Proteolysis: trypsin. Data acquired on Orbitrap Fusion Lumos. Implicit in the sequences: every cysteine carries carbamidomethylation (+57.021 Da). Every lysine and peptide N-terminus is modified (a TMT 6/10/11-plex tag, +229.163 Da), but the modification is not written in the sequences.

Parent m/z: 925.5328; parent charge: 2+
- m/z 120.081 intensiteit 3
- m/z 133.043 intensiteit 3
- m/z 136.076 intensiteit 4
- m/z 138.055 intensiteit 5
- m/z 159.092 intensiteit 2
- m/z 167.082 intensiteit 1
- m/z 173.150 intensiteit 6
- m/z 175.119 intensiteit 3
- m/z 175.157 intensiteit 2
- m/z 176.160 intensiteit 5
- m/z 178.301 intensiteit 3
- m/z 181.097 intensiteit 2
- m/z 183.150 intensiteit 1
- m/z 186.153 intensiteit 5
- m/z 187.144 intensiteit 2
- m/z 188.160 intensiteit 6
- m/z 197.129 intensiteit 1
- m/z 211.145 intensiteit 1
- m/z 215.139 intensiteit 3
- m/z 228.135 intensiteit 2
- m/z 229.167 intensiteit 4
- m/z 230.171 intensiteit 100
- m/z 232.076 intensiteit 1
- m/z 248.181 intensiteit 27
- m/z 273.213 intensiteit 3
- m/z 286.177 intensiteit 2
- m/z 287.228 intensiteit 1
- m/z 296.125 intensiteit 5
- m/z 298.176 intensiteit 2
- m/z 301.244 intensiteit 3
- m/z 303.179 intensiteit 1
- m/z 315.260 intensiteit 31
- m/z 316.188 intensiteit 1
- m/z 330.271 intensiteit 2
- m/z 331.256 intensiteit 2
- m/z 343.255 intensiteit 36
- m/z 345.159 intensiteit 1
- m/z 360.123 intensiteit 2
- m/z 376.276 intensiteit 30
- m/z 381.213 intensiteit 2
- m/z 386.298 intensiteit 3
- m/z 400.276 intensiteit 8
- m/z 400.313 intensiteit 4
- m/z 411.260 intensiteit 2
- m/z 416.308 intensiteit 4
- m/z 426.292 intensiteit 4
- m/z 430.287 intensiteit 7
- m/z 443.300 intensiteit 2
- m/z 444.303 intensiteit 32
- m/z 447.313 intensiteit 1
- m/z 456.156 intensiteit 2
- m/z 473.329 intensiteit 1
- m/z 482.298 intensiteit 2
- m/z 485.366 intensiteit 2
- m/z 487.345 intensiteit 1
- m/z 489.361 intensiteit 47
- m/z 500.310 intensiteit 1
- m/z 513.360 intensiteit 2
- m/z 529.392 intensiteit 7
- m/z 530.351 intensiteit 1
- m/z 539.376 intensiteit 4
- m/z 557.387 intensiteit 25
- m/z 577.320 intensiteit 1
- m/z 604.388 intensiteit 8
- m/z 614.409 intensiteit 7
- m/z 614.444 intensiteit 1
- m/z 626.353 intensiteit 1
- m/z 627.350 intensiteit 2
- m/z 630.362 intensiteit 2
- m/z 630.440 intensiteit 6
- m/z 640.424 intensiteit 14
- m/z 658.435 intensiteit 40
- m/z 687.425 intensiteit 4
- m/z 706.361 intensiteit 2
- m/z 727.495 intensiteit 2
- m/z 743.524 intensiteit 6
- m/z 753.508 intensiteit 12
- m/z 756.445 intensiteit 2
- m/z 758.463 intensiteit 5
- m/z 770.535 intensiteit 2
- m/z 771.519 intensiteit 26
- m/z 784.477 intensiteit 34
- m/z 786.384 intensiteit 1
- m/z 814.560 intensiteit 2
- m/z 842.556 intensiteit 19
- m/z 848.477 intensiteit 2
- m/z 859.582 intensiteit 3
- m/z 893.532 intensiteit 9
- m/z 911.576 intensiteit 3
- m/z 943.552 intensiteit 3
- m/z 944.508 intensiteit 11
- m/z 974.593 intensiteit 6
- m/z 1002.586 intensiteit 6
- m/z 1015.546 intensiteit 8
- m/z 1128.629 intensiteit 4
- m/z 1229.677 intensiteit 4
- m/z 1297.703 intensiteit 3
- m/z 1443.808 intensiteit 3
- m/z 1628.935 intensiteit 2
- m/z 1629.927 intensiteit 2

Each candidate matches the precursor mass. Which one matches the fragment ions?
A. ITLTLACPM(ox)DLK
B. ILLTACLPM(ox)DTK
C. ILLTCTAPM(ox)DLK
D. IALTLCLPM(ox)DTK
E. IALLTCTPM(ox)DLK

A, i.e. ITLTLACPM(ox)DLK. b and y ions matched to peaks: 11 for A, 2 for B, 6 for C, 2 for D and 6 for E.

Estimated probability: 0.99
Matched peaks: imm(C(cam)) = 133.043; int(TL-CO) = 187.144; int(TL-H2O) = 197.129; int(TL) = 215.139; tag ion = 230.171; int(AC) = 232.076; int(TLA) = 286.177; int(TLT-H2O) = 298.176; a1 = 315.260; int(TLT) = 316.188; b1 = 343.255; int(LAC) = 345.159; int(PM(ox)D) = 360.123; y1 = 376.276; a2 = 416.308; b2-H2O = 426.292; b2 = 444.303; y2 = 489.361; a3 = 529.392; b3-H2O = 539.376; b3 = 557.387; y3 = 604.388; a4 = 630.440; b4-H2O = 640.424; b4 = 658.435; y4-CH4SO = 687.425; a5 = 743.524; b5-H2O = 753.508; b5 = 771.519; y5-CH4SO = 784.477; a6 = 814.560; b6 = 842.556; y5 = 848.477; parent-CH4SO^2+ = 893.532; y6-CH4SO = 944.508; a7 = 974.593; b7 = 1002.586; y7-CH4SO = 1015.546; y8-CH4SO = 1128.629; y9-CH4SO = 1229.677; b10-CH4SO = 1297.703; y11-CH4SO = 1443.808